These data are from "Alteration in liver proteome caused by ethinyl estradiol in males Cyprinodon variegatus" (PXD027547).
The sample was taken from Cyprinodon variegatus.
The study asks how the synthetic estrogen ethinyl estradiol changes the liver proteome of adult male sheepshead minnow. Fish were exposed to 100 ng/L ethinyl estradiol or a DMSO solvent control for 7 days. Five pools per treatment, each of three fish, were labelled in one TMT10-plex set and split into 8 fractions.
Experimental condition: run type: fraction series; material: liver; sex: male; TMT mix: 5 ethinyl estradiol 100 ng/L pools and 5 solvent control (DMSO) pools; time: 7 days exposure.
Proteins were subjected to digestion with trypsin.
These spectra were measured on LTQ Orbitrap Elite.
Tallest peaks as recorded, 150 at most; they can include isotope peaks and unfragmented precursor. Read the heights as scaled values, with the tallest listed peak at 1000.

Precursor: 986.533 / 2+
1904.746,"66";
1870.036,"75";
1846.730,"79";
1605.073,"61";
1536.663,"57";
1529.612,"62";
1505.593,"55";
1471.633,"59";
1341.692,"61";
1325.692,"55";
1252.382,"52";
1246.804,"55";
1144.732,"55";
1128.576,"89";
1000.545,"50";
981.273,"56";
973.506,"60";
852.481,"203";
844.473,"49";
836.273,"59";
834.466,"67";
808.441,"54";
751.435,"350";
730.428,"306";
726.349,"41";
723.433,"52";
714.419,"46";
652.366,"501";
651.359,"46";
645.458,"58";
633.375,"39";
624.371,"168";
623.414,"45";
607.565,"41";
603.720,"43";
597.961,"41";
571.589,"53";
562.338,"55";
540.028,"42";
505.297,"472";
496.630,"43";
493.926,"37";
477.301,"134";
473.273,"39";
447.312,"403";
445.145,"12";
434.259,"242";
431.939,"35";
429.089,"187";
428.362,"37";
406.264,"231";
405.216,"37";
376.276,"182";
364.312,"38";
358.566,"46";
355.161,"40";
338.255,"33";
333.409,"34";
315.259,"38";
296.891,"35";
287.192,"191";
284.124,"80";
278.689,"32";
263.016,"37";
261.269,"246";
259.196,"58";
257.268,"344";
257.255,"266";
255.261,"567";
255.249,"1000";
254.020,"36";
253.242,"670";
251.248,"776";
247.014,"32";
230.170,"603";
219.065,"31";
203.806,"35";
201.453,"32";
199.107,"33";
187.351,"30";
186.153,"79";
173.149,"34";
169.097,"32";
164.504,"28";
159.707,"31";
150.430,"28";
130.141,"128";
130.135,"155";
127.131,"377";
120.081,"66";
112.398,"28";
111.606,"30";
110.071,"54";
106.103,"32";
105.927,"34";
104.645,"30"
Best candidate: [TMT6plex]-GFAFVTFENPADAK[TMT6plex]
Confidence in the match: 99%
Other contenders: nothing close
Mods: a TMT 6/10/11-plex tag on the N-terminus and a TMT 6/10/11-plex tag on K14; Theoretical neutral mass: 1971.0508 Da; Cleavages seen: 13 of 13; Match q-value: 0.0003; Taxon: Cyprinodon variegatus; Precursor neutral mass: 1971.051 Da; Order not fixed by the main ion series: none
Peak assignments: 120.081 [imm(F)] | 127.131 [tag reporter] | 130.135 [tag reporter] | 130.141 [tag reporter] | 230.170 [tag ion] | 259.196 [a1] | 284.124 [int. PAD] | 287.192 [b1] | 355.161 [int. PADA] | 376.276 [y1] | 406.264 [a2] | 434.259 [b2] | 447.312 [y2] | 477.301 [a3] | 505.297 [b3] | 562.338 [y3] | 624.371 [a4] | 633.375 [y4] | 652.366 [b4] | 723.433 [a5] | 730.428 [y5] | 751.435 [b5] | 834.466 [b6-H2O] | 844.473 [y6] | 852.481 [b6] | 973.506 [y7]